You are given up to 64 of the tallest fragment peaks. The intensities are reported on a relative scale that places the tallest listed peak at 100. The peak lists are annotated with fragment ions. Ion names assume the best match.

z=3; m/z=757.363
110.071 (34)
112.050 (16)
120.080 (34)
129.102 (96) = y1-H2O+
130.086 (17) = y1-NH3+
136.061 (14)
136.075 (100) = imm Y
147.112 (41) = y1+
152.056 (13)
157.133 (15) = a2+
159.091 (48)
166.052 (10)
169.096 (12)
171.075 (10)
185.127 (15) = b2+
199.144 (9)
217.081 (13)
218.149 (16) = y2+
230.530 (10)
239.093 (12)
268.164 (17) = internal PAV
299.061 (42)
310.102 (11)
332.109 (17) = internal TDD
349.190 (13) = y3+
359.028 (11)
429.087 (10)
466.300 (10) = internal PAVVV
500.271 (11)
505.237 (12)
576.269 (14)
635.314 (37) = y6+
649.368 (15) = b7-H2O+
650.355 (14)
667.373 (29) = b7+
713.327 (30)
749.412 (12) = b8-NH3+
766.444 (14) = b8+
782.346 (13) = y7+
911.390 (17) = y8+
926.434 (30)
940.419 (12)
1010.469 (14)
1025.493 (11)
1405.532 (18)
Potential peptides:
* LANTPAVVVTDDYEM[Oxidation]GTQMAK | probable, 90%
Monoisotopic mass: 2269.0606 Da
Bond coverage: 9 of 20
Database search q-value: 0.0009
From protein: Chaperone protein HtpG (htpG, P22359)
Position in protein: 541-561
Organism: Vibrio cholerae
Residues whose order the peaks leave open: L1-A2, N3-V7, V9-Y13, G16-Q18

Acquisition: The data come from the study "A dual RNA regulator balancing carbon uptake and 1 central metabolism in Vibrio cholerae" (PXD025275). Biological source: Vibrio cholerae O1 biovar El Tor str. N16961. Conditions of this sample: material: cell lysate immunoprecipitate; genotype: wild type with empty vector control; treatment: anti-FLAG pull-down; medium: LB; time: mid-log phase. The digest was prepared with trypsin. Setup: Q Exactive Plus, HCD.